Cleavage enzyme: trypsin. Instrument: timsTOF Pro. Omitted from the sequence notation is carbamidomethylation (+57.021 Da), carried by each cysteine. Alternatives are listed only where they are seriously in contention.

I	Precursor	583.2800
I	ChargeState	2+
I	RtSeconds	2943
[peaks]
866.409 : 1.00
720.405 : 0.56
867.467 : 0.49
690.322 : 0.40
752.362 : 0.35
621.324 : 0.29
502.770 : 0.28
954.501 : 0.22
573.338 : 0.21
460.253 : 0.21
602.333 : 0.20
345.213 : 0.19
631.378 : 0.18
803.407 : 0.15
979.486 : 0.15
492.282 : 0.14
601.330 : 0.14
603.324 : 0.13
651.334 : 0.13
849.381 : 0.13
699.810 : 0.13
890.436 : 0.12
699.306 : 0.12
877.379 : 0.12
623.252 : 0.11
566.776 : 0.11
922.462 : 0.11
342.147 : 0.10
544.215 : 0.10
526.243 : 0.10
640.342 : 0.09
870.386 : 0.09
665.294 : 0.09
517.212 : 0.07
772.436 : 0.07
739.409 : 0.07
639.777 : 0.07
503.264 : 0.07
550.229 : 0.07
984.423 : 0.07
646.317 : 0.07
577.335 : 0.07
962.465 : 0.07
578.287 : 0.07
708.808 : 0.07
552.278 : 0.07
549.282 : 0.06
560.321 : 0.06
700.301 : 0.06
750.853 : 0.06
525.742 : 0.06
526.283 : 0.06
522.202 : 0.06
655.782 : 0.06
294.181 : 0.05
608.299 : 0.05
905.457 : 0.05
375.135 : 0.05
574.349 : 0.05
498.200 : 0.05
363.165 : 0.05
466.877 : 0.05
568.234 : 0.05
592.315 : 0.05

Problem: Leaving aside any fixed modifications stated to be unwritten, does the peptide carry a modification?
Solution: No modification to report.

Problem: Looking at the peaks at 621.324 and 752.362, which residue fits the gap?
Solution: They sit 131.038 apart, and that matches methionine (M) (residue mass 131.040).

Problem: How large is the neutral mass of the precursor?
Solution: Evaluating 2 × (m/z − 1.00728) gives 1164.545 Da.

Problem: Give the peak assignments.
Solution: 345.213 y3 | 375.135 int. NME | 492.282 y4 | 522.202 int. NMEF | 621.324 y5 | 752.362 y6 | 849.381 y7-NH3 | 866.409 y7 | 962.465 y8-NH3 | 979.486 y8

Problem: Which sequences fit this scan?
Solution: DAINMEFTPK, probability 0.99

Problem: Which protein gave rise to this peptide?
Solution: Uncharacterized protein (IZO911_LOCUS31010, A0A814ZQW1, Adineta steineri), residues 1103 to 1112; number of other genes with the same peptide: 9.

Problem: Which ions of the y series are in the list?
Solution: y3, y4, y5, y6, y7 and y8.

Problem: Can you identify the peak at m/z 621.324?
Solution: m/z 621.324 is y5: the last 5 residues (EFTPK), charge 1+.